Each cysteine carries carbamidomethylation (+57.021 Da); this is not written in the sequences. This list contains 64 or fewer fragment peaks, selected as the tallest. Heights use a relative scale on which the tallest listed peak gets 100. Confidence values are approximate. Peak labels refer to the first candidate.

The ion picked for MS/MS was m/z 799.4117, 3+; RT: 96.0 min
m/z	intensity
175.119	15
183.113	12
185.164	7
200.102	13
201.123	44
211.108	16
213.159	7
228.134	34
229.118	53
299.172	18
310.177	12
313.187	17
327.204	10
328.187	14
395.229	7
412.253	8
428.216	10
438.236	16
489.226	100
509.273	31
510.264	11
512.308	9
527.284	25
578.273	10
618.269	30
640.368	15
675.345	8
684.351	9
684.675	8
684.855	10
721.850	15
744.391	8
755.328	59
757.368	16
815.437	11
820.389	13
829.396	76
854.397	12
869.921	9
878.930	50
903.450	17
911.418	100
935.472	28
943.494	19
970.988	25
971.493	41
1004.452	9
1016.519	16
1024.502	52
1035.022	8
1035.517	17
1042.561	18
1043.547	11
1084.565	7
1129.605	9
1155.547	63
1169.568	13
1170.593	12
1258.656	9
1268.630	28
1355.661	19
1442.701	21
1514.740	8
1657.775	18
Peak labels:
y1 175.119
y4 489.226
y5 618.269
y6 755.328
y7 854.397
y8 911.418
y9 1024.502
y10 1155.547
y10^2 578.273
y11 1268.630
y12 1355.661
y13 1442.701
y13^2 721.850
y14^2 757.368
y16 1657.775
y16^2 829.396
y17^2 878.930
y18^2 935.472
y19^2 970.988
y20^2 1035.022
y21^2 1084.565
b2 229.118
b3 328.187
b5 527.284
b6 640.368
y16-18^2 820.389
y17-18^2 869.921
b2-18 211.108
b3-18 310.177
b4-18 438.236
b5-18 509.273
a2 201.123
internal LV-28 185.164
internal QA 200.102
internal LV 213.159
internal VQ 228.134
internal VQA 299.172
internal QAL 313.187
internal VVQ 327.204
y19^2+i 971.493
y20^2+i 1035.517
Top candidate: EVVQALVGSASSIMLGVHEPGCR (prob. 90%)
Source protein: Micronemal protein 15 (MIC15, Q1PA41); Species: Toxoplasma gondii; Neutral mass: 2395.213 Da; Order taken from the database: E1-V2, G8-S9, P20-C22

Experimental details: Sample source (organism): Toxoplasma gondii ME49. Sample details: strain: ME49; extract: in-gel tryptic digest. The digesting enzyme was trypsin. Acquisition instrument: Orbitrap Eclipse.